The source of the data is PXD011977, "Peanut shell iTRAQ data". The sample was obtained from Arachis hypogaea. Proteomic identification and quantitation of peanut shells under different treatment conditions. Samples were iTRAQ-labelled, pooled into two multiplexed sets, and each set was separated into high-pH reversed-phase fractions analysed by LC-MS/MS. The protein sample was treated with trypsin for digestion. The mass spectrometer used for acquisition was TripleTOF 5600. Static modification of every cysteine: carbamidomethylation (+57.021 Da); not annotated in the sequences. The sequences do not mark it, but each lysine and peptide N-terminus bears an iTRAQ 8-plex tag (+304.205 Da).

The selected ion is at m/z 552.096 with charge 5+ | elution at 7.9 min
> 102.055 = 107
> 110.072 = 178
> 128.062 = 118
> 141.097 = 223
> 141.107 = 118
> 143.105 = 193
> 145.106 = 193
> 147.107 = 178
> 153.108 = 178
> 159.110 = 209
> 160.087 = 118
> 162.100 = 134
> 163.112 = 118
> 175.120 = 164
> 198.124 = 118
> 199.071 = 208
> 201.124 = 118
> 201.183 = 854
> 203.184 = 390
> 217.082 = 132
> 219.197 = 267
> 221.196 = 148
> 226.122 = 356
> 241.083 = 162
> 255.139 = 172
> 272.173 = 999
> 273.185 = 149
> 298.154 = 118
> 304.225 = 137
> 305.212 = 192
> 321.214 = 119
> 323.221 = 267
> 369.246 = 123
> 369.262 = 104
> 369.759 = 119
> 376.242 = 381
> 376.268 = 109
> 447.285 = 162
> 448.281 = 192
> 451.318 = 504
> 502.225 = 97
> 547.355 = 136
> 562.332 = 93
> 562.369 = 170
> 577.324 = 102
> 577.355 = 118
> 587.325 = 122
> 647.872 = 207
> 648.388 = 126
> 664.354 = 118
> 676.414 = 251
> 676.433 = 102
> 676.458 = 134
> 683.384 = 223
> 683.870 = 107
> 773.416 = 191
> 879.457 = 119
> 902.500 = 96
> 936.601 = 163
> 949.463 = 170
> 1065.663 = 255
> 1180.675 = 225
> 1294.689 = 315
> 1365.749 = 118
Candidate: KAQEDNAVGSVEEDPQK
ID confidence: 0.99
Modifications: only the fixed ones | Matched intensity: 18% | Neutral mass: 2755.444 Da
Explained peaks: {"451.318": "y1 +K", "676.433": "y3 +PQ", "369.262": "b1^2 +K", "936.601": "b3 +AQ", "1065.663": "b4 +E", "1180.675": "b5 +D", "647.872": "b6^2 +N", "1365.749": "b7 +A", "683.384": "b7^2", "902.500": "y5-H2O", "102.055": "Imm-E", "305.212": "intact tag"}